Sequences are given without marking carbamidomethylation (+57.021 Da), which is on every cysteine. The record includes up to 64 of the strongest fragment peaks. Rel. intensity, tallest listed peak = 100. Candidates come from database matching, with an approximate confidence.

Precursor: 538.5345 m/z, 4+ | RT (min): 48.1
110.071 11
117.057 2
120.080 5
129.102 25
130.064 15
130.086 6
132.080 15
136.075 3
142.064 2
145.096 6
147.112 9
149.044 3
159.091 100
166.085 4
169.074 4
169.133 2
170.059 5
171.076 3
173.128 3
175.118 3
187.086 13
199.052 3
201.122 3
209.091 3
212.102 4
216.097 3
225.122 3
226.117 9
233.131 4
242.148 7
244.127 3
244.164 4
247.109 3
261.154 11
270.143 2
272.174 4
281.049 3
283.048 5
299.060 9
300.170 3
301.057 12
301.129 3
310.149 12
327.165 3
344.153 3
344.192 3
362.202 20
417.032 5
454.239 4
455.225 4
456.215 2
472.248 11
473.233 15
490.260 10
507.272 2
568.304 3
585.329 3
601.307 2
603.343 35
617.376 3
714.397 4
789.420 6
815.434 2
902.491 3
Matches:
- TAHYKLTSTVM[Oxidation]LWLQTNK	0.99
Chemical formula: C97H155N25O28S; Calculated monoisotopic mass: 2150.1194 Da; Precursor mass error: -4.9 ppm; Explained intensity: 66%; Species: Homo sapiens; Observed mass: 2150.109 Da
Marked peaks:
y1	147.112
y2	261.154
y3	362.202
y4	490.260
y5	603.343
y6	789.420
b3	310.149
b5	601.307
b6	714.397
b7	815.434
y1-H2O	129.102
y1-NH3	130.086
y2-NH3	244.127
y3-H2O	344.192
y4-H2O	472.248
y4-NH3	473.233
y5-H2O	585.329
a2	145.096
int(TV-CO)	173.128
int(TV)	201.122
int(TN)	216.097
int(LQ)	242.148
int(VM[Oxidation])	247.109
int(LW-CO)	272.174
int(LW)	300.170
int(HY)	301.129
int(QTN)	344.153
imm H	110.071
imm Y	136.075
imm W	159.091

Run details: This one is from Homo sapiens. Proteolytic enzyme: trypsin. MS/MS fragmentation: HCD.